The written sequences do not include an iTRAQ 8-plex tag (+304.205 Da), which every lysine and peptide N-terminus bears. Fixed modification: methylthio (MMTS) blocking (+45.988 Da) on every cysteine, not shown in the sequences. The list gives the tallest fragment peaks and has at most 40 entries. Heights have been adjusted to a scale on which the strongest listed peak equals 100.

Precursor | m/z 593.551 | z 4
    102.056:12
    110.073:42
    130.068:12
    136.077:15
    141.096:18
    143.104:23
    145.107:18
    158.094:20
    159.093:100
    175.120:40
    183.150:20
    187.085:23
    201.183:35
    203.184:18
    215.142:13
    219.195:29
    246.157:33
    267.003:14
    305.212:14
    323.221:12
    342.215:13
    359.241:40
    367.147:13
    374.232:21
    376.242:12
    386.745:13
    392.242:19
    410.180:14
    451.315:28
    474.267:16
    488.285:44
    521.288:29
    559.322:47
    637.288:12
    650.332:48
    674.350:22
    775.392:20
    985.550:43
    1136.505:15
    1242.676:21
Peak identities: 175.120 is y1 +R, 246.157 is y2 +A, 359.241 is y3 +L, 488.285 is y4 +E, 559.322 is y5 +A, 674.350 is y6 +D, 775.392 is y7 +T, 985.550 is y9 +PL, 392.242 is b1 +S, 521.288 is b2 +E, 650.332 is b3 +E, 1136.505 is b7, 637.288 is b8++ +H, 158.094 is y1-NH3, 342.215 is y3-NH3, 215.142 is internal LT, 102.056 is imm E, 110.073 is imm H, 159.093 is imm W, 305.212 is cleaved tag
ID: SEEWADNHLPLTDAELAR
Est. probability: 99%
Modified residues: only the fixed ones
Chemical formula: C96[13C]7H159N28[15N]O35
Backbone bonds with an ion: 13 of 17
Protein's organism: Homo sapiens
Precursor neutral mass: 2370.175 Da

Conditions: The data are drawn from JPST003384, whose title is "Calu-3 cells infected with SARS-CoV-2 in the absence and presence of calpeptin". Derived from Homo sapiens. Recorded for this sample: strain: Calu-3; material: cells. Proteins were subjected to digestion with trypsin. The instrument was TripleTOF 5600.